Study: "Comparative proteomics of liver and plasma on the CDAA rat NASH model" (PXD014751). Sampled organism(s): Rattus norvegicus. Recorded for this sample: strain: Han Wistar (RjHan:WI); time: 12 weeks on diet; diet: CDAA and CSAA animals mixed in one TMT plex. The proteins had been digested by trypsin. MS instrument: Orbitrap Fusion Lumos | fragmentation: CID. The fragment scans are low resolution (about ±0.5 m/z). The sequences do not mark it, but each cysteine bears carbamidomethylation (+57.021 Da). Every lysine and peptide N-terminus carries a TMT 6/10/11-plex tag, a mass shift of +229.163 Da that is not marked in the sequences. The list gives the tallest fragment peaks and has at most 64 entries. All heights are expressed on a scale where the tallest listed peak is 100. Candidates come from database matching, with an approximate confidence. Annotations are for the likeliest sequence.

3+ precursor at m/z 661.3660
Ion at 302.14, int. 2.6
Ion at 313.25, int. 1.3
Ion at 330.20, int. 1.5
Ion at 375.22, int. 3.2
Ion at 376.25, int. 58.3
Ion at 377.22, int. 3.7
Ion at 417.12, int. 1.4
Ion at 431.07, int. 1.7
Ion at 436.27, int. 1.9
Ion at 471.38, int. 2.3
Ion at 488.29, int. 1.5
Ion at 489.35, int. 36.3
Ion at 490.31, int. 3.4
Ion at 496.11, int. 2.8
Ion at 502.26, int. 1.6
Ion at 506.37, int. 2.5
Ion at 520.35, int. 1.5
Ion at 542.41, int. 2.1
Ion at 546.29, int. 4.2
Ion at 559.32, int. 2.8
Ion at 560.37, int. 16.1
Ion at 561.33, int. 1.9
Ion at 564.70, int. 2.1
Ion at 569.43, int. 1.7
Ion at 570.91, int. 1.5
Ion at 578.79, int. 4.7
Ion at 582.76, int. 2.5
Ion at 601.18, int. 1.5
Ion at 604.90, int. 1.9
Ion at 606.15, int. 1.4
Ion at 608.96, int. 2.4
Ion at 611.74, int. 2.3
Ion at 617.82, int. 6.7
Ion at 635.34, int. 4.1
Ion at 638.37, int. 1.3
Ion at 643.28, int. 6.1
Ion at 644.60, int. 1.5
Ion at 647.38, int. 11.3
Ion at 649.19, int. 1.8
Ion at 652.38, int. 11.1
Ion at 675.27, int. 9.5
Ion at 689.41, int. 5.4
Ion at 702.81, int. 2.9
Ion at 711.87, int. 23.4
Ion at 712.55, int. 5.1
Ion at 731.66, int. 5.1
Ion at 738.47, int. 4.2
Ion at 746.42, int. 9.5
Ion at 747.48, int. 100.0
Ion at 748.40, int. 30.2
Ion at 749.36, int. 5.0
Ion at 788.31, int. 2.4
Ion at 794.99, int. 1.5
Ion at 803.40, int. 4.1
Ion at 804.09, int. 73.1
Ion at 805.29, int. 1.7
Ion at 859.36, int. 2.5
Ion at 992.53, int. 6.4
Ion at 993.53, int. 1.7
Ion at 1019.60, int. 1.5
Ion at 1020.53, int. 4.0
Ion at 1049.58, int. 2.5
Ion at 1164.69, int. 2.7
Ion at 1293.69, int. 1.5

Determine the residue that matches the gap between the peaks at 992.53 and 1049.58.
Between the peaks lies a gap of 57.05, matching glycine (G), for which the residue mass is 57.02.

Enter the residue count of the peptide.
The peptide has 13 residues.

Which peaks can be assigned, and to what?
376.25 [y1 +K], 489.35 [y2 +L], 560.37 [y3 +A], 689.41 [y4 +E], 617.82 [y9²⁺], 506.37 [b2 +YI], 635.34 [b3 +E], 992.53 [b6 +LPF], 1049.58 [b7 +G], 1164.69 [b8 +D], 582.76 [b8²⁺], 647.38 [b9²⁺ +E], 711.87 [b10²⁺ +E], 747.48 [b11²⁺ +A], 804.09 [b12²⁺ +L], 471.38 [y2-H2O], 542.41 [y3-H2O], 608.96 [y9-H2O²⁺], 702.81 [b10-H2O²⁺], 738.47 [b11-H2O²⁺], 377.22 [y1 13C], 490.31 [y2 13C], 561.33 [y3 13C], 993.53 [b6 13C]

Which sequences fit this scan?
YIELPFGDEEALK
How sure: 0.99